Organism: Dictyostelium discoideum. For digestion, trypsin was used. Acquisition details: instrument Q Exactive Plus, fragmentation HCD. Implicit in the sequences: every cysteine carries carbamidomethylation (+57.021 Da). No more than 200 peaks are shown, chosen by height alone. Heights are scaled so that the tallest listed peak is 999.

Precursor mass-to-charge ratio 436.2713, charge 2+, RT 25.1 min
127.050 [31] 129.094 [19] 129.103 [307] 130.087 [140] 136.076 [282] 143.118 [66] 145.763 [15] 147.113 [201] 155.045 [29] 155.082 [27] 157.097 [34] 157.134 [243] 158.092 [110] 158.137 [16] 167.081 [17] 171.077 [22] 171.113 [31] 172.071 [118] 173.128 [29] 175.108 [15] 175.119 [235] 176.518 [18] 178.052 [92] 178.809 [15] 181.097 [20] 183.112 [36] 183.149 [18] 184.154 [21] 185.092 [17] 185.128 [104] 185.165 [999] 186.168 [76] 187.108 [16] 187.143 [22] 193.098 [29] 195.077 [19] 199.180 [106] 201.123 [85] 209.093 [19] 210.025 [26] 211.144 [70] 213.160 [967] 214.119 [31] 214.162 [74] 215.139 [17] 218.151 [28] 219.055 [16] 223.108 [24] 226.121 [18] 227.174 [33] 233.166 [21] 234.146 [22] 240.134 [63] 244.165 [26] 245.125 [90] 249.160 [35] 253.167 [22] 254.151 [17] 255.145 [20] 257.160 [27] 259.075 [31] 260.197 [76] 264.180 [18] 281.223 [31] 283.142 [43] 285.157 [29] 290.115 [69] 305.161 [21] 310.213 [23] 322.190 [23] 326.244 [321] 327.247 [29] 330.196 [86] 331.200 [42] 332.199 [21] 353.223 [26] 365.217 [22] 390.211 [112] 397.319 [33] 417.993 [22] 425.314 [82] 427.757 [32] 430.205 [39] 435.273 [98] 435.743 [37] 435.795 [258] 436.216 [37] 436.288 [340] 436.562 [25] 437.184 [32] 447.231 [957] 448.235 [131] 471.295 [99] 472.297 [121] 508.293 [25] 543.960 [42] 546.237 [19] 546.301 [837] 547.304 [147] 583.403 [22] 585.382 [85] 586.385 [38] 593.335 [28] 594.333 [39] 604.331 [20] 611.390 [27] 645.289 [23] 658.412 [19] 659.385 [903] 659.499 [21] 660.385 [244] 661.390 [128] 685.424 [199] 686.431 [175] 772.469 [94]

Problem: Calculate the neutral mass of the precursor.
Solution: The m/z less the proton mass (1.00728), all multiplied by 2, is 870.528 Da.

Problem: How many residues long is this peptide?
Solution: 9 residues in total.

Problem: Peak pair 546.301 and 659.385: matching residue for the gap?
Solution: With a residue mass of 113.084, leucine or isoleucine (L/I) matches the gap of 113.084.

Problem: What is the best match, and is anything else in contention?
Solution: VLLVGGASR - secure

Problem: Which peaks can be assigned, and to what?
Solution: [(175.119, "y1"), (390.211, "y4"), (447.231, "y5"), (546.301, "y6"), (659.385, "y7"), (330.196, "y7++"), (772.469, "y8"), (213.160, "b2"), (326.244, "b3"), (425.314, "b4"), (158.092, "y1-NH3"), (245.125, "y2-NH3"), (430.205, "y5-NH3"), (185.165, "a2"), (397.319, "a4"), (427.757, "precursor-NH3++"), (129.103, "VG-CO internal"), (157.097, "VG internal"), (199.180, "LL-CO internal"), (214.119, "VGG internal"), (227.174, "LL internal"), (285.157, "VGGA internal"), (186.168, "a2 iso1"), (214.162, "b2 iso1"), (327.247, "b3 iso1"), (448.235, "y5 iso1"), (547.304, "y6 iso1"), (660.385, "y7 iso1"), (661.390, "y7 iso2")]